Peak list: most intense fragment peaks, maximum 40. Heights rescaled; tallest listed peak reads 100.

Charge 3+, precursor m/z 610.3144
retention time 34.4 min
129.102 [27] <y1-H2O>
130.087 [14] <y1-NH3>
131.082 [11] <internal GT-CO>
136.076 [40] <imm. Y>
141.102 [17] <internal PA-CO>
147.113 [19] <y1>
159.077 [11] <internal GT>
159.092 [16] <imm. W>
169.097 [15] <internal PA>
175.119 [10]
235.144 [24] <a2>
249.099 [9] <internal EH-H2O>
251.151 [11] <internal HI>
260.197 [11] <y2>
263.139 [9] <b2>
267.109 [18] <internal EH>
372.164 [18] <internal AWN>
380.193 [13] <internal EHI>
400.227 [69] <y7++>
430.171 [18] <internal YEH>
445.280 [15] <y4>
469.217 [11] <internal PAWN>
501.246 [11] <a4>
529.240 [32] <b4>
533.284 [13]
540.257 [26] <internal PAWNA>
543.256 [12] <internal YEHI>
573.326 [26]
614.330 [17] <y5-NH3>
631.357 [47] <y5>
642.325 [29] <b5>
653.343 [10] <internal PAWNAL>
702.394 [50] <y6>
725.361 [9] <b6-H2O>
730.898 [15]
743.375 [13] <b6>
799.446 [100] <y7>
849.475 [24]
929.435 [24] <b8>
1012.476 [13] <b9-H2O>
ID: VYEHITEGTPAWNALK
Est. probability: 99%
Could also be: none
Modifications: none | Matched intensity: 90% | Bond coverage: 11 of 15 | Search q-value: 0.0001 | Precursor neutral mass: 1827.921 Da

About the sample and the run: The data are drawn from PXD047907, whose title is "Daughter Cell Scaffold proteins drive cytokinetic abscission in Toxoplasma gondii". Origin (species): Toxoplasma gondii GT1. Sample details: material: tachyzoites. Digested with trypsin. Data acquired on Q Exactive.